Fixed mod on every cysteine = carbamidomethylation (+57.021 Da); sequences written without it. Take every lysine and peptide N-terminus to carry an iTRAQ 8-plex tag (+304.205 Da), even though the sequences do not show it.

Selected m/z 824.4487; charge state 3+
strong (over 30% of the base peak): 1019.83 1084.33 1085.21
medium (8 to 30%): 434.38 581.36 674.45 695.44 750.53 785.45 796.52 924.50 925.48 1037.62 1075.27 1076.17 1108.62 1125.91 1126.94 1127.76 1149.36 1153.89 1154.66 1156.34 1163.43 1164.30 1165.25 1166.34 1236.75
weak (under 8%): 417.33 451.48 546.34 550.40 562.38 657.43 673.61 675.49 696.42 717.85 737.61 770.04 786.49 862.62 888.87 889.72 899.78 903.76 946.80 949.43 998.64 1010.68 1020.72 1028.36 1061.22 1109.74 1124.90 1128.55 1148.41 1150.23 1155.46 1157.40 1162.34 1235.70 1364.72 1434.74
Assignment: EFNTQLAQKEQELER (0.99)
Modified residues: only the fixed ones | Precursor error: -1.4 ppm | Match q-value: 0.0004 | Protein: Golgin subfamily A member 4 (Golga4, Q5U4E6) | Residues: 2032-2046 | Residues whose order the peaks leave open: K9-E10
Labelled peaks:
417.33 → y3
434.38 → b1
546.34 → y4
581.36 → b2
657.43 → y5-NH3
674.45 → y5
675.49 → y5 isotope
695.44 → b3
696.42 → b3 isotope
785.45 → y6-H2O
796.52 → b4
899.78 → b10++
924.50 → b5
925.48 → b5 isotope
1010.68 → y14-H2O++
1019.83 → y14++
1028.36 → b12++
1037.62 → b6
1084.33 → b13++
1108.62 → b7
1109.74 → b7 isotope
1149.36 → b14++
1235.70 → y7
1236.75 → b8
1434.74 → y9

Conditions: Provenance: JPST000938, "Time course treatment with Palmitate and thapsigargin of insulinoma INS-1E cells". The specimen is from Rattus rattus. The sample: material: INS-1E insulinoma cells; strain: INS-1E. The digesting enzyme was trypsin. Instrument = LTQ Orbitrap Velos; fragmentation = CID. Expect fragment mass errors of up to 0.5 m/z.